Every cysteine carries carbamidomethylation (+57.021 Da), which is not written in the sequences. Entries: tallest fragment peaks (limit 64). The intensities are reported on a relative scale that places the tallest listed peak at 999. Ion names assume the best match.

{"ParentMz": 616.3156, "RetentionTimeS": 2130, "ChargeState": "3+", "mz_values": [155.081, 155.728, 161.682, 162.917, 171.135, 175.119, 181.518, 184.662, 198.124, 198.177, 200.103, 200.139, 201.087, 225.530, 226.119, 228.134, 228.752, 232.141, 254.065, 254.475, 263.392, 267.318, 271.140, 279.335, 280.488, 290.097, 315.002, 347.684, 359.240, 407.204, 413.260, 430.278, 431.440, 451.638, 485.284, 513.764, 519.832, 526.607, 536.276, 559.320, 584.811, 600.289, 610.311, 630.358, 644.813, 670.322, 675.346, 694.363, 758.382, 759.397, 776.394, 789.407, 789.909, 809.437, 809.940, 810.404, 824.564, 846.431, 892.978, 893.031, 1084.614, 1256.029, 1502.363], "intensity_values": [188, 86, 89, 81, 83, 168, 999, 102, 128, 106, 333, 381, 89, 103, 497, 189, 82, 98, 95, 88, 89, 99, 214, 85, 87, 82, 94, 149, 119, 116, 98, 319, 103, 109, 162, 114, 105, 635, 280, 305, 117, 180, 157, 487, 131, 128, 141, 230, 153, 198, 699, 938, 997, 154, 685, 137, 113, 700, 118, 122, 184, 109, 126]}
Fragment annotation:
846.431: y(8)
776.394: b(7)
630.358: y(6)
430.278: y(4)
559.320: y(5)
536.276: y(10)^2
759.397: y(7)
600.289: b(11)-H2O^2
175.119: y(1)
485.284: b(4)-H2O
610.311: p-H2O^3
758.382: b(7)-H2O
675.346: b(6)
644.813: b(12)^2
359.240: y(3)
Peptide candidates:
1. KVQFDGTPQSEAEAALR (prob. 99%)
Chemical formula: C79H127N23O28; Theoretical neutral mass: 1845.9221 Da; Backbone bonds with an ion: 9 of 16; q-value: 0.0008; Source protein: non-specific serine/threonine protein kinase (CHLRE_07g328850v5, A8IHF8); Position in protein: 34-50; Organism: Chlamydomonas reinhardtii; Residues whose order the peaks leave open: K1-G6, P8-Q9, A15-L16

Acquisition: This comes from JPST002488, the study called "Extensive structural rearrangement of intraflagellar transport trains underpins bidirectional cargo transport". organism=Chlamydomonas reinhardtii. The protease used was trypsin. Run on Orbitrap Eclipse.